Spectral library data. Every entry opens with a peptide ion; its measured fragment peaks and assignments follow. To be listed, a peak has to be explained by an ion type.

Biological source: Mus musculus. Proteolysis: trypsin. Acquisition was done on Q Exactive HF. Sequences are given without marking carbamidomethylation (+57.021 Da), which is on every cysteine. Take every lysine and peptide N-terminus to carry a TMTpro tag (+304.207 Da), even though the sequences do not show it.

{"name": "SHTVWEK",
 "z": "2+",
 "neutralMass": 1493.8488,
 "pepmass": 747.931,
 "moz": [239.114, 305.214, 364.251, 392.246, 451.320, 501.310, 511.295, 529.305, 543.309, 562.353, 580.362, 602.357, 612.342, 630.354, 701.426, 711.411, 729.422, 738.927, 766.442, 865.510, 887.505, 915.501, 966.557, 1026.532, 1044.544, 1103.615],
 "i": [11, 74, 10, 58, 100, 15, 6, 47, 6, 4, 36, 11, 15, 65, 23, 22, 68, 13, 90, 39, 11, 19, 31, 5, 32, 12],
 "assignment": ["int. HT", "whole tag", "a1", "b1", "y1", "a2", "b2-H2O", "b2", "y6-H2O²⁺", "y2-H2O", "y2", "a3", "b3-H2O", "b3", "a4", "b4-H2O", "b4", "parent-H2O²⁺", "y3", "y4", "a5", "b5", "y5", "b6-H2O", "b6", "y6"]}
Conf.: firm, 99%

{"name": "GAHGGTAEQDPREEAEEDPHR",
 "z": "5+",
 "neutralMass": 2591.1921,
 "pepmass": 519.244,
 "moz": [155.082, 156.593, 158.092, 173.092, 175.119, 198.087, 201.087, 205.119, 216.098, 235.119, 244.093, 254.161, 262.632, 285.669, 294.167, 295.151, 312.178, 314.180, 318.148, 342.691, 362.236, 383.203, 384.209, 391.220, 392.204, 393.215, 405.278, 409.230, 419.728, 428.733, 433.273, 455.544, 484.251, 493.255, 512.247, 524.258, 542.337, 557.284, 570.332, 580.614, 583.284, 604.294, 605.792, 614.798, 627.353, 635.290, 653.301, 682.814, 684.374, 712.327, 782.342, 1228.592],
 "i": [3, 5, 3, 4, 40, 3, 4, 62, 3, 10, 3, 7, 3, 16, 4, 3, 39, 12, 4, 16, 8, 4, 31, 2, 6, 16, 8, 100, 16, 13, 37, 7, 12, 18, 27, 9, 6, 5, 15, 4, 28, 3, 8, 32, 5, 3, 9, 13, 3, 28, 4, 3],
 "assignment": ["int. TA-H2O", "y2²⁺", "y1-NH3", "int. TA", "y1", "int. GGT-H2O", "int. AE", "y3²⁺", "int. GGT", "int. PH", "int. QD", "int. PR", "y4²⁺", "b3²⁺", "y2-H2O", "y2-NH3", "y2", "b4²⁺", "y5-H2O²⁺", "b5²⁺", "b1", "int. PRE", "b6-H2O²⁺", "y3-H2O", "y3-NH3", "b6²⁺", "a2", "y3", "b7-H2O²⁺", "b7²⁺", "b2", "y11³⁺", "b8-H2O²⁺", "b8²⁺", "int. PREE", "y4", "a3", "b9²⁺", "b3", "b14³⁺", "int. PREEA", "b15³⁺", "b10-H2O²⁺", "b10²⁺", "b4", "y5-H2O", "y5", "y11²⁺", "b5", "int. PREEAE", "y6", "b10"]}
Conf.: firm, 99%

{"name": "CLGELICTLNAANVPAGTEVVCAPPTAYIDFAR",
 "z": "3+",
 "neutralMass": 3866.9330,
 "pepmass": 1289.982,
 "moz": [120.081, 141.102, 158.092, 169.097, 175.119, 186.087, 214.118, 226.118, 228.134, 229.129, 244.075, 246.156, 257.124, 262.085, 270.108, 285.155, 288.119, 296.160, 299.171, 305.214, 327.166, 356.192, 367.197, 371.167, 393.224, 400.218, 456.208, 465.245, 470.235, 489.212, 508.251, 530.261, 555.277, 575.798, 578.329, 621.335, 635.350, 643.345, 736.399, 764.393, 784.399, 849.483, 855.436, 877.477, 956.484, 962.566, 990.561, 1053.536, 1122.597, 1132.577, 1133.565, 1150.590, 1221.626, 1233.629, 1251.640, 1346.712, 1364.724, 1381.657, 1478.765, 1480.722, 1549.803, 1579.793, 1580.796, 1620.839, 1734.884, 1833.953, 2017.985, 2034.997, 2035.999],
 "i": [3, 4, 4, 8, 14, 9, 3, 8, 3, 3, 4, 4, 6, 4, 3, 4, 3, 3, 5, 4, 8, 4, 5, 4, 41, 3, 19, 16, 6, 5, 8, 7, 19, 10, 13, 6, 9, 5, 5, 57, 9, 6, 6, 71, 5, 4, 61, 9, 4, 3, 7, 100, 18, 8, 11, 6, 7, 24, 8, 17, 7, 7, 7, 4, 6, 5, 4, 21, 33],
 "assignment": ["imm(F)", "int. PA-CO", "y1-NH3", "int. PA", "y1", "int. NA", "int. NV", "int. PAG", "int. LN", "y2-NH3", "int. CT-H2O", "y2", "int. NAA", "int. CT", "int. GTE-H2O", "int. ANV", "int. GTE", "int. PPT", "int. LNA", "whole tag", "int. PAGT", "int. AANV", "int. APPT", "int. NAAN", "y3", "int. TLNA", "int. PAGTE", "b1", "y8-NH3²⁺", "int. CTLN", "y4", "int. PPTAY", "int. PAGTEV", "y10²⁺", "b2", "y5", "b3", "int. PPTAYI", "a4", "b4", "y6", "a5", "y7", "b5", "y8", "a6", "b6", "y9", "a7", "b7-H2O", "y10-NH3", "b7", "y11", "b8-H2O", "b8", "b9-H2O", "b9", "y12", "b10", "y13", "b11", "y14", "y14 isotope", "b12", "b13", "b14", "y19-NH3", "y19", "y19 isotope"]}
Conf.: firm, 99%

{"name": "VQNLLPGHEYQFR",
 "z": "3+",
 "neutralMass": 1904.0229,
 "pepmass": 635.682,
 "moz": [120.081, 136.076, 155.082, 158.093, 167.093, 175.119, 195.088, 239.113, 243.109, 249.098, 267.108, 292.130, 292.140, 305.161, 305.214, 322.187, 324.130, 376.288, 404.282, 421.183, 440.209, 450.246, 468.720, 517.246, 532.342, 584.246, 596.284, 613.309, 618.389, 646.385, 712.306, 731.473, 742.352, 759.469, 844.561, 872.552, 879.410, 936.432, 1016.459, 1033.484, 1146.566],
 "i": [17, 6, 4, 5, 2, 18, 7, 2, 4, 3, 7, 2, 10, 3, 15, 4, 4, 10, 43, 11, 15, 4, 5, 4, 46, 6, 2, 23, 10, 100, 6, 12, 18, 29, 2, 3, 6, 14, 8, 70, 5],
 "assignment": ["imm(F)", "imm(Y)", "int. PG", "y1-NH3", "int. GH-CO", "y1", "int. GH", "int. HE-CO", "int. QN", "int. HE-H2O", "int. HE", "int. YQ", "int. PGH", "y2-NH3", "whole tag", "y2", "int. GHE", "a1", "b1", "int. PGHE", "y6²⁺", "y3", "y7²⁺", "y8²⁺", "b2", "int. PGHEY", "y4-NH3", "y4", "a3", "b3", "int. PGHEYQ", "a4", "y5", "b4", "a5", "b5", "y6", "y7", "y8-NH3", "y8", "y9"]}
Conf.: firm, 99%